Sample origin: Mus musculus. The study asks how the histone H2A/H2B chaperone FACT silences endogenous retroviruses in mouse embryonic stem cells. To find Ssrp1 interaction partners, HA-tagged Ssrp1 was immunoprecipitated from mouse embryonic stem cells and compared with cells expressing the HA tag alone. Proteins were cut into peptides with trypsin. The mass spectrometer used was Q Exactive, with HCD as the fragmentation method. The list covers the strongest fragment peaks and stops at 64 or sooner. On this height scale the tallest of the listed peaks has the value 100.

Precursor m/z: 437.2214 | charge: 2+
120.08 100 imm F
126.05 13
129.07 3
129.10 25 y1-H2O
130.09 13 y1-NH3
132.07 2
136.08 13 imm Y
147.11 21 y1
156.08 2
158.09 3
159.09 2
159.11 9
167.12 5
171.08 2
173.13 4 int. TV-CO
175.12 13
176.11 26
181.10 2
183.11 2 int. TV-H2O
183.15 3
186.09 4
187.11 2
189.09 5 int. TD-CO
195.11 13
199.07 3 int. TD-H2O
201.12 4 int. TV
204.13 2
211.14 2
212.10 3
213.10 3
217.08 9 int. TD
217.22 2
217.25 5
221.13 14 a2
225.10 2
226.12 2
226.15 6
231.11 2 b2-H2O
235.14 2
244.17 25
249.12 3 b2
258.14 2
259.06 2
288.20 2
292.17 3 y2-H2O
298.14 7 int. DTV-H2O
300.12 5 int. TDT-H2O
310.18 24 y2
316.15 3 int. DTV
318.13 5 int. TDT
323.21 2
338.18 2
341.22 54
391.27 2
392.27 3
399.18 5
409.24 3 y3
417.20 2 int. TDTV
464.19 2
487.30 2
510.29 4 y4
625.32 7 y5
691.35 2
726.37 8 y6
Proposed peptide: FTDTVYK
Estimated confidence: almost certain
Other contenders: none in contention
PTMs: none
Formula: C41H60N8O13
Precursor mass error: +0.3 ppm
Share of listed intensity explained: 55%
Bond coverage: 6 of 6
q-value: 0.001
Source protein: Centrosomal protein of 44 kDa (Cep44, Q5HZK1)
Residues: 73-79
Species: Mus musculus
Neutral mass: 872.428 Da
Residues whose order the peaks leave open: none